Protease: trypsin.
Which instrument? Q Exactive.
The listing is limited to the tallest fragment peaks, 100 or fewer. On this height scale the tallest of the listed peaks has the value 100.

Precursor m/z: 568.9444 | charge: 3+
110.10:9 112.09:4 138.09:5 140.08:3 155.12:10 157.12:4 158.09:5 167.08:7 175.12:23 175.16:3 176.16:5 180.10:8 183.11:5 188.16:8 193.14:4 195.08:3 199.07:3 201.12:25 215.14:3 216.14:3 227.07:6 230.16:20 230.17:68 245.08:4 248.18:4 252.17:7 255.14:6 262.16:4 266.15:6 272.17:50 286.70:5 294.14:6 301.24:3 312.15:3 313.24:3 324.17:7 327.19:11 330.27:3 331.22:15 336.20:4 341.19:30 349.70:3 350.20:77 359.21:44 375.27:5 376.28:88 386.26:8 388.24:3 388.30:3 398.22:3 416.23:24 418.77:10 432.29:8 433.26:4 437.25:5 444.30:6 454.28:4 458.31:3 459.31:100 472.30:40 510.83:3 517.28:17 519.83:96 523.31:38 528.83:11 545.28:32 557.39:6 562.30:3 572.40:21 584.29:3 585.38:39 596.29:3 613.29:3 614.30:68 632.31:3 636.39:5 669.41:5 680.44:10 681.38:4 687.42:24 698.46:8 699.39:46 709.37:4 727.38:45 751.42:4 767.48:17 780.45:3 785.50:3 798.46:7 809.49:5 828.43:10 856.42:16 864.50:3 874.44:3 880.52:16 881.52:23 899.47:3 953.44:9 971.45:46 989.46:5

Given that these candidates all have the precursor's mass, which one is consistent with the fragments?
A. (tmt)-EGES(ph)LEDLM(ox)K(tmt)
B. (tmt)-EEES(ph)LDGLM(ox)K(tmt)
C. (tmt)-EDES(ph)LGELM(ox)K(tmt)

Best fit: A
Matched b and y ion counts: 8 for A, 5 for B and 5 for C.

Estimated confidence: near certain, 99%
Assigned peaks:
| m/z | ion |
|---|---|
| 230.16 | y2-CH4SO++ |
| 230.17 | intact tag |
| 262.16 | y2++ |
| 331.22 | a1 |
| 359.21 | b1 |
| 376.28 | y1 |
| 388.24 | a2 |
| 398.22 | b2-H2O |
| 416.23 | b2 |
| 459.31 | y2-CH4SO |
| 517.28 | a3 |
| 523.31 | y2 |
| 545.28 | b3 |
| 572.40 | y3-CH4SO |
| 614.30 | b4-H3PO4 |
| 636.39 | y3 |
| 687.42 | y4-CH4SO |
| 727.38 | b5-H3PO4 |
| 751.42 | y4 |
| 856.42 | b6-H3PO4 |
| 971.45 | b7-H3PO4 |